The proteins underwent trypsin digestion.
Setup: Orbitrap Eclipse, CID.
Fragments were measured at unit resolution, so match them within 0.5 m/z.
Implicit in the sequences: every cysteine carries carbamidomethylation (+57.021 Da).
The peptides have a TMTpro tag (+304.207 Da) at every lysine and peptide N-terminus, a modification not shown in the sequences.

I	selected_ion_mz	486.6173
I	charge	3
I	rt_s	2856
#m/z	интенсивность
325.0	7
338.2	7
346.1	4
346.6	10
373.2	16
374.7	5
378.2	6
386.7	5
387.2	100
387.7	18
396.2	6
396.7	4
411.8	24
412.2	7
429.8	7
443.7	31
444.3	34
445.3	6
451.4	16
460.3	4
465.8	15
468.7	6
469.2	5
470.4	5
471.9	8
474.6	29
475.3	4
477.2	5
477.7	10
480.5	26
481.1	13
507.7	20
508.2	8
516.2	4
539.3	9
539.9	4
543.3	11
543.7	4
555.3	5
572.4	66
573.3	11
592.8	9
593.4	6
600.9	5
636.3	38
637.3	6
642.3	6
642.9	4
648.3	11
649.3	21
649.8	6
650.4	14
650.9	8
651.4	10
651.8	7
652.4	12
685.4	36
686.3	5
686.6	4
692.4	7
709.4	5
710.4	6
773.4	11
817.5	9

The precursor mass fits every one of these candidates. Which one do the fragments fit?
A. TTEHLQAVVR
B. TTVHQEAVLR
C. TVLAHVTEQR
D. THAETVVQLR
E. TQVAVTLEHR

Candidate A, TTEHLQAVVR. The b and y ion matches total 13 for A, 3 for B, 2 for C, 3 for D and 2 for E.

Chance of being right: 99%
Interpreted peaks: 373.2: y3, 387.2: b4++, 411.8: y7++, 443.7: b5++, 444.3: y4, 445.3: y4 13C, 507.7: b6++, 543.3: b7++, 572.4: y5, 573.3: y5 13C, 592.8: b8++, 636.3: b3, 637.3: b3 13C, 685.4: y6, 686.3: y6 13C, 773.4: b4